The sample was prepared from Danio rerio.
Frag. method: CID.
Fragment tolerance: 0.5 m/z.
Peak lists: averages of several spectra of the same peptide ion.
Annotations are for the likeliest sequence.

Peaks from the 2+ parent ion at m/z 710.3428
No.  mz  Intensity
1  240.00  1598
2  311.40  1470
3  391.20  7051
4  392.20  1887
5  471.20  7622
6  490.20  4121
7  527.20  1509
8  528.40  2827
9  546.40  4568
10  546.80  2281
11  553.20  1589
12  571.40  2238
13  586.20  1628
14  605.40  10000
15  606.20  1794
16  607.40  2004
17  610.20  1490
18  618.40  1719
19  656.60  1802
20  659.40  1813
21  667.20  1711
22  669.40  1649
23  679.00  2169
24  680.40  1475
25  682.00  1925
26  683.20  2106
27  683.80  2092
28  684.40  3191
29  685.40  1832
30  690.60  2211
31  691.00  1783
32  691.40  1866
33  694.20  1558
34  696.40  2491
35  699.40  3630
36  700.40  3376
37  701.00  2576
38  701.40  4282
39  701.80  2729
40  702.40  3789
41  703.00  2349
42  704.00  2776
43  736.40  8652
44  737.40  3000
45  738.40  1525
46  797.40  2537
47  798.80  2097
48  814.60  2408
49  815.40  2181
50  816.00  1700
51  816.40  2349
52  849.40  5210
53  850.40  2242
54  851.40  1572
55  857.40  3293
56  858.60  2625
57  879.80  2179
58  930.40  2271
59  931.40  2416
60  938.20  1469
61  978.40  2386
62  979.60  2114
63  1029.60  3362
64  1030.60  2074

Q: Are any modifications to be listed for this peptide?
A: No modifications to list.

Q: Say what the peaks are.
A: 391.20: y3, 392.20: y3 M+1, 490.20: y4, 553.20: b5-H2O, 571.40: b5, 605.40: y5, 618.40: y10^2, 684.40: b6, 685.40: b6 M+1, 701.40: prec-H2O^2, 736.40: y6, 737.40: y6 M+1, 797.40: b7-H2O, 849.40: y7, 850.40: y7 M+1, 930.40: b8, 978.40: y8, 1029.60: b9, 1030.60: b9 M+1

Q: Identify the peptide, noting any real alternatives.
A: LAEQELMDVSER
Confidence: almost certain, 99%